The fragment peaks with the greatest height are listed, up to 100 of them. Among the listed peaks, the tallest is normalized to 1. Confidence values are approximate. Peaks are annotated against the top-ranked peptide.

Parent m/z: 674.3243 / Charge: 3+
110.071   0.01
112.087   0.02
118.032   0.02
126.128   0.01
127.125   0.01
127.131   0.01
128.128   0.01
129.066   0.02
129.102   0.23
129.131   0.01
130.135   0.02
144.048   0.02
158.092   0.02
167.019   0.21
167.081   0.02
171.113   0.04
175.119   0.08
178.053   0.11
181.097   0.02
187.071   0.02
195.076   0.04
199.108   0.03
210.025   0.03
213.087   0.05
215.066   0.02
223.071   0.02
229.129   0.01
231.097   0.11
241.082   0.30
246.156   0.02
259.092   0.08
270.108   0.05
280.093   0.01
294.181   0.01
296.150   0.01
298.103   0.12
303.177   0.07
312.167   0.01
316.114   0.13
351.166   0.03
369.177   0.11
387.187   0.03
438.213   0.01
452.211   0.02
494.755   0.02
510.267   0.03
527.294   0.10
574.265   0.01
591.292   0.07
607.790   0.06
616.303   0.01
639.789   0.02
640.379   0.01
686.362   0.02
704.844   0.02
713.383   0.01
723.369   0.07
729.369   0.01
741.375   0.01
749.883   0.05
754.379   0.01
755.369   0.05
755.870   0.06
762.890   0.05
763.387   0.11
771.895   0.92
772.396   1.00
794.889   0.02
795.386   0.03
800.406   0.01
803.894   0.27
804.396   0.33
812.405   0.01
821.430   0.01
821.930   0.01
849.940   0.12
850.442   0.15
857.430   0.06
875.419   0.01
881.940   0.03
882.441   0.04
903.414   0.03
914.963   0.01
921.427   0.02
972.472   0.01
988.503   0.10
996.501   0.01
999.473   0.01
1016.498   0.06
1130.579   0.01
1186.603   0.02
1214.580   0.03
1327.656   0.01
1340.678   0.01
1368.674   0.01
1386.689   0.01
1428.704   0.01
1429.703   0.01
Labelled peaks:
175.119,y1
246.156,y2
591.292,y5
296.150,y5^2+
921.427,y8
704.844,y11^2+
755.369,y12^2+
803.894,y13^2+
881.940,y15^2+
259.092,b2
316.114,b3
158.092,y1-NH3
229.129,y2-NH3
527.294,y5-CH4SO
574.265,y5-NH3
640.379,y6-CH4SO
686.362,y6-H2O
800.406,y7-CH4SO
857.430,y8-CH4SO
903.414,y8-H2O
452.211,y8-H2O^2+
639.789,y10-NH3^2+
723.369,y12-CH4SO^2+
771.895,y13-CH4SO^2+
794.889,y13-H2O^2+
795.386,y13-NH3^2+
849.940,y15-CH4SO^2+
241.082,b2-H2O
298.103,b3-H2O
231.097,a2
112.087,imm R-NH3
755.870,y12^2+ isotope
772.396,y13-CH4SO^2+ isotope
804.396,y13^2+ isotope
850.442,y15-CH4SO^2+ isotope
882.441,y15^2+ isotope
Peptide call: EEGVPTLW[+31.9898]RGC[+57.0215]IPTM[+15.9949]AR (0.75); EEGVPTLW[+31.9898]RGC[+57.0215]IP[+15.9949]TMAR (0.10)
Organism: Mus musculus

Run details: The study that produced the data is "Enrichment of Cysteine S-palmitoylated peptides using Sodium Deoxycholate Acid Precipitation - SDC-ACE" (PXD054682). Species in the dataset: Acyrthosiphon pisum and Mus musculus. The sample: material: tissue membrane protein fraction (pooled TMT mix of six tissues); tmt channels: kidney, heart, brain, liver, brown adipose tissue, white adipose tissue (2 replicates each), tissue mixture; extract: SDC-ACE enriched de-palmitoylated peptides; method: TMTpro labelling, high pH RP fractionation, Orbitrap Exploris 480, HCD; fraction: high pH fraction 01. Protein cleavage by trypsin. The peptide ions were fragmented by HCD.